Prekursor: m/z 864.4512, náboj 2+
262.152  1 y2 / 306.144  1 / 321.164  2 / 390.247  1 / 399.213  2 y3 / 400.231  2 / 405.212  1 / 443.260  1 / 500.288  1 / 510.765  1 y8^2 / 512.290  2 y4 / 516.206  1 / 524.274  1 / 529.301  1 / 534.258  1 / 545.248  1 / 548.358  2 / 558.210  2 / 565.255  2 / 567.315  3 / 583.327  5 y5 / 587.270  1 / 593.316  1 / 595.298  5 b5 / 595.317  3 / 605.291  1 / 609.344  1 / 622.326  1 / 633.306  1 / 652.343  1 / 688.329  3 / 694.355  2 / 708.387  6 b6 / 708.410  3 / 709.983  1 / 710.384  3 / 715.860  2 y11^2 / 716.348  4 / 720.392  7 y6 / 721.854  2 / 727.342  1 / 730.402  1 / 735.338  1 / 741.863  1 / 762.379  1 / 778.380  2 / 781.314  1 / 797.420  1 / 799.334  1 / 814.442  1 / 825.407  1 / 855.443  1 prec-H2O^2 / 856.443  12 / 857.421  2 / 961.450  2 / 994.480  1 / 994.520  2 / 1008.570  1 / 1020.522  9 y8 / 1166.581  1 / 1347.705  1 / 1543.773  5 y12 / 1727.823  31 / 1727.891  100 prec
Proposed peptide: AILC(+57.02)HIYHHALHSR (high, 99%)
Modifications: carbamidomethylation on C4
Calculated mass: 1726.8838 Da
Error: +2.3 ppm
Explained intensity: 54%
Cleavages seen: 9 of 13
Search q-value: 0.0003
Source protein: Eukaryotic translation initiation factor 3 subunit C (Eif3c, Q8R1B4)
Residues: 566-579
Peptide ends: one end was not made by the enzyme
Residues whose order the peaks leave open: A1-I2, C4-H5, Y7-H8, S13-R14

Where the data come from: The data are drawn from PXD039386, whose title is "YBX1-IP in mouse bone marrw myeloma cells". The specimen is from Mus musculus. Proteins interacting with YBX1 were immunoprecipitated from total lysate of mouse bone marrow myeloma cells using a YBX1 antibody and identified by mass spectrometry. Digested with trypsin. MS instrument: Q Exactive HF | fragmentation: CID.